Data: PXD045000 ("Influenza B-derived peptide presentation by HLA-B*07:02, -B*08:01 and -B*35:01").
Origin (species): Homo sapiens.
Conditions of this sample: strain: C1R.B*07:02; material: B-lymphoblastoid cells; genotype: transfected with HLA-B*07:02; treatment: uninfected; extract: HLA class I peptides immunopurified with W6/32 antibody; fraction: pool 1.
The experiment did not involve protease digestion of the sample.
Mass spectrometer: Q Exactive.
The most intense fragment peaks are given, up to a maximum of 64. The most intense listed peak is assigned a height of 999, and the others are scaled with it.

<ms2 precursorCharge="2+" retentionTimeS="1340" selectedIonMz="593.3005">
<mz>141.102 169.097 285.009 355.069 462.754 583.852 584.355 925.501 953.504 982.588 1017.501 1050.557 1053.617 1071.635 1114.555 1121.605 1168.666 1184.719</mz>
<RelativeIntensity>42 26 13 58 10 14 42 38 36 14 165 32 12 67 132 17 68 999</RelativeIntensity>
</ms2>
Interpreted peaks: 1017.50 [y8]; 1114.56 [y9]; 141.10 [a2]; 953.50 [y8-CH4SO]; 1050.56 [y9-CH4SO]; 169.10 [b2]
First choice: APPQEQKQM[+15.9949]L
Match confidence: weak